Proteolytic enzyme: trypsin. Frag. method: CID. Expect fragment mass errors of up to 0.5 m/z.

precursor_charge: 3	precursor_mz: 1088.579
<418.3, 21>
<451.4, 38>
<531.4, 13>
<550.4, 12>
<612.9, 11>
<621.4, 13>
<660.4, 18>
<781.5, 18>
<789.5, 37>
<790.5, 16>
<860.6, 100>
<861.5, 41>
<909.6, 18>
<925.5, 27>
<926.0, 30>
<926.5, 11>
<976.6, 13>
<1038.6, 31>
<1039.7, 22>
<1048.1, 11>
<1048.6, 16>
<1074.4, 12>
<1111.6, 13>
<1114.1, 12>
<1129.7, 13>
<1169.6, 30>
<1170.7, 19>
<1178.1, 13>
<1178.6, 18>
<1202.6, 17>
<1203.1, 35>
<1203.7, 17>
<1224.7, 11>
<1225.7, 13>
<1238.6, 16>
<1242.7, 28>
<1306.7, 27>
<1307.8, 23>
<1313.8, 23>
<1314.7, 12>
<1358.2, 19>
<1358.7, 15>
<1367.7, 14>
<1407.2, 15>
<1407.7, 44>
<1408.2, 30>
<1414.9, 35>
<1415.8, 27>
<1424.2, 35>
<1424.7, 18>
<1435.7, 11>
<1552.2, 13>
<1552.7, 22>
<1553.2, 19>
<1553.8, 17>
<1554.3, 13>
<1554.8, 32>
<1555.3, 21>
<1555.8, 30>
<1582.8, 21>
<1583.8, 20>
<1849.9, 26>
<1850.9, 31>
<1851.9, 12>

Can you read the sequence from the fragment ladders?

The precursor ion (m/z 1088.579, charge 3+) has a neutral mass of 3262.715 Da.

y series read C-terminus first; origin at water plus a proton (19.018):
y1 451.4: +432.4 = K(+304.21)
y2 550.4: +99.0 = V
y3 621.4: +71.0 = A
y4 781.5: +160.1 = C(+57.02)
y5 909.6: +128.1 = Q
y6 1038.6: +129.0 = E
y7 1169.6: +131.0 = M
y8 1306.7: +137.1 = H
y9 1435.7: +129.0 = E
y10 1582.8: +147.1 = F
y? 1849.9: +267.1 = an unassigned stretch
Remaining mass between the last y ion and MH+: 1413.8 = an unassigned stretch

b ladder (N-terminus first), start = proton (1.007):
b1 418.3: +417.3 = L/I with the terminal +304.21
b2 531.4: +113.1 = L/I
b3 660.4: +129.0 = E
b4 789.5: +129.1 = E
b5 860.6: +71.1 = A
b? 1129.7: +269.1 = a gap that could be L/I + R
b? 1313.8: +184.1 = a gap that could be A + L/I, or P + S
b? 1414.9: +101.1 = T

Putting the steps together: (tmtpro)-LLEEA[269.1 Da][184.1 Da]T[267.1 Da]FEHMEQC(cam)AVK(tmtpro). This is not a full sequence. L stands for leucine or isoleucine, which have the same mass.

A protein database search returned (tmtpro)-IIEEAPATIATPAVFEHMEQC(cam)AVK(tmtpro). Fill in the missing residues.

- PAT: calculated 269.138, observed 269.1
- IA: calculated 184.121, observed 184.1
- PAV: calculated 267.158, observed 267.1
Calculated mass 3262.723 Da; observed 3262.715 Da.

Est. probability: 0.99
Assigned peaks:
418.3: b1
451.4: y1
531.4: b2
550.4: y2
621.4: y3
660.4: b3
781.5: y4
789.5: b4
790.5: b4 13C
860.6: b5
861.5: b5 13C
909.6: y5
926.0: y13^2+
1038.6: y6
1039.7: y6 13C
1048.1: b17^2+
1111.6: b8-H2O
1114.1: b18^2+
1129.7: b8
1169.6: y7
1170.7: y7 13C
1178.6: b19^2+
1202.6: y19^2+
1224.7: b9-H2O
1306.7: y8
1307.8: y8 13C
1313.8: b10
1314.7: b10 13C
1358.2: b22^2+ or y22-H2O^2+
1367.7: y22^2+
1407.7: b23^2+
1414.9: b11
1415.8: b11 13C
1424.2: y23^2+
1435.7: y9
1582.8: y10
1583.8: y10 13C
1849.9: y13
1850.9: y13 13C